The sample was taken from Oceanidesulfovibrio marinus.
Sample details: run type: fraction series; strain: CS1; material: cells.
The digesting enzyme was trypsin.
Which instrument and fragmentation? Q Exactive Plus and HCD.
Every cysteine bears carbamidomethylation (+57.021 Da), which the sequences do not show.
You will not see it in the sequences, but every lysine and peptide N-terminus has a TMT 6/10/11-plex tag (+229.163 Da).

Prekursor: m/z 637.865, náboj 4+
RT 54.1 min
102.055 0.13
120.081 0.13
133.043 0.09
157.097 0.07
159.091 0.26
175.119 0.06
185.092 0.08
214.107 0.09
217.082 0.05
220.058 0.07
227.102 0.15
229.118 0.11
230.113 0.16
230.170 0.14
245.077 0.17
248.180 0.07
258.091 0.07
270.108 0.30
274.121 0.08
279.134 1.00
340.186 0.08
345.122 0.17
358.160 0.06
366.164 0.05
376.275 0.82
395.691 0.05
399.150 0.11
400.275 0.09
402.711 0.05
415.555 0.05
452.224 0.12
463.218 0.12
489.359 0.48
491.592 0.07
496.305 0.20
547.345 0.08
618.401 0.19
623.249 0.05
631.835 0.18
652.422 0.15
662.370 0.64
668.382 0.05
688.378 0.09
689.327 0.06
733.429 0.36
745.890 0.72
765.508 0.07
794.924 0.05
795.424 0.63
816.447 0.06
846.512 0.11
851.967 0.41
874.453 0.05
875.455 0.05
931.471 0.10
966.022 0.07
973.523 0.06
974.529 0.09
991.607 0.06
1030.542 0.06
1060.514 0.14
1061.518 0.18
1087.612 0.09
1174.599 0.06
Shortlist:
#1 SQEDTDKIDVIIDELK 99%
Molecular formula: C103[13C]12H193N22[15N]3O38
Peaks accounted for: 102.055 imm(E); 230.170 whole tag; 358.160 int IDE; 376.275 y1; 489.359 y2; 618.401 y3; 631.835 b7++; 688.378 b8++; 689.327 b4; 733.429 y4; 745.890 b9++; 795.424 b10++; 846.512 y5; 851.967 b11++; 966.022 b13++; 1030.542 b14++